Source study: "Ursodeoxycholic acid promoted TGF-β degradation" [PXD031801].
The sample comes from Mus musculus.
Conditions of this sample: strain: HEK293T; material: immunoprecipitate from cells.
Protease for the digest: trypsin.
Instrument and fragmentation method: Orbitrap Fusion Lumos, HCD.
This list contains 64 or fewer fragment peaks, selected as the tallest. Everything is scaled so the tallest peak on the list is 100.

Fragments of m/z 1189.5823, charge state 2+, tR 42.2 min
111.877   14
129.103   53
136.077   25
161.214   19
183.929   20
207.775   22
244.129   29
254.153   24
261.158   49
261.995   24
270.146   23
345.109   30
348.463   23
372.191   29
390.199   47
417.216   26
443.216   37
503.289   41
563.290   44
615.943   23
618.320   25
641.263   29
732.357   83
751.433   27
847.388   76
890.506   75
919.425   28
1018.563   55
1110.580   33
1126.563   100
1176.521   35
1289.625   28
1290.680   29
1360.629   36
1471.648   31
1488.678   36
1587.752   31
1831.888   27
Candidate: LASYLDKVQALEEAN(+0.98)NDLENK (fairly confident, 95%); or LASYLDKVQALEEANN(+0.98)DLENK (doubtful, 5%)
Mods: deamidation on N15 | Formula: C102H164N26O39 | Calculated monoisotopic mass: 2377.1649 Da | Error: -6.2 ppm | Intensity explained: 63% | Cleavages seen: 10 of 20 | Protein: Keratin, type I cytoskeletal 9 (KRT9, P35527) | Organism: Homo sapiens | Precursor neutral mass: 2377.150 Da
Peak annotations for the leading candidate: 261.158: y2, 390.199: y3, 503.289: y4, 618.320: y5, 732.357: y6, 847.388: y7, 1176.521: y10, 1360.629: y12, 1488.678: y13, 1587.752: y14, 890.506: b8, 1018.563: b9, 129.103: y1-H2O, 244.129: y2-NH3, 372.191: y3-H2O, 1471.648: y13-NH3, 254.153: b3-H2O, 417.216: b4-H2O, 345.109: internal-N(+0.98)ND, 443.216: internal-ALEE, 136.077: imm Y